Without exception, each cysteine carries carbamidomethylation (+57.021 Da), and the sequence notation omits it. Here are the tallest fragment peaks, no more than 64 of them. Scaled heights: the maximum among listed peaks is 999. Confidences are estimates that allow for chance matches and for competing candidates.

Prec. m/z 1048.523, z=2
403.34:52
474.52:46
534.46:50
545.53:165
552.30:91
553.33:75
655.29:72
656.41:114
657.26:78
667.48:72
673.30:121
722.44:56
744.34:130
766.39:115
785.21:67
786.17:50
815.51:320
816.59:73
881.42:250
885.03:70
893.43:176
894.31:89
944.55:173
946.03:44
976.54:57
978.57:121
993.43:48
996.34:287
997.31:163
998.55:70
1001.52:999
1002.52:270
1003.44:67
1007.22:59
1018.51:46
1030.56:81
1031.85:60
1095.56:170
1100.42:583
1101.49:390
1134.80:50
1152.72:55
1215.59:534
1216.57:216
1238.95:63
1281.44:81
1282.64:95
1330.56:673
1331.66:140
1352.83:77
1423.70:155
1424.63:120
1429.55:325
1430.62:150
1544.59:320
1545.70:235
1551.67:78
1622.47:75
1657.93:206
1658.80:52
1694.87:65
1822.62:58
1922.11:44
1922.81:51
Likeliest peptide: FYKLDVDDVGEAAQAAEVR
Probability: 0.99
Close rivals: none
Mods: none
Backbone bonds with an ion: 16 of 18
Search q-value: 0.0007
Protein: Thioredoxin domain-containing protein (M408DRAFT_327158, A0A0C3BJQ6)
Neutral mass: 2095.031 Da
Order not fixed by the main ion series: F1-Y2
Assigned peaks: 403.34 [y3], 545.53 [y5], 673.30 [y6], 744.34 [y7], 815.51 [y8], 944.55 [y9], 1001.52 [y10], 1100.42 [y11], 1215.59 [y12], 1330.56 [y13], 1429.55 [y14], 1544.59 [y15], 1657.93 [y16], 893.43 [y17++], 552.30 [b4], 667.48 [b5], 766.39 [b6], 881.42 [b7], 996.34 [b8], 1095.56 [b9], 1152.72 [b10], 1281.44 [b11], 1352.83 [b12], 1423.70 [b13], 1551.67 [b14], 1822.62 [b17], 1922.11 [b18], 655.29 [y6-H2O], 656.41 [y6-NH3], 534.46 [b4-H2O], 978.57 [b8-H2O], 816.59 [y8 iso1], 997.31 [b8 iso1], 1002.52 [y10 iso1], 1101.49 [y11 iso1], 1216.57 [y12 iso1], 1331.66 [y13 iso1], 1424.63 [b13 iso1], 1430.62 [y14 iso1], 1545.70 [y15 iso1], 1658.80 [y16 iso1]

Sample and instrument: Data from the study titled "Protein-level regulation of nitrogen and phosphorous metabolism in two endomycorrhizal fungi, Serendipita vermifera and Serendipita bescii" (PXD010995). This sample is of Serendipita vermifera MAFF 305830 origin. Conditions of this sample: method: 2D LC-MS/MS, LTQ Orbitrap. Peptides were produced with trypsin as the protease. Fragment masses are of low resolution, good to about 0.5 m/z.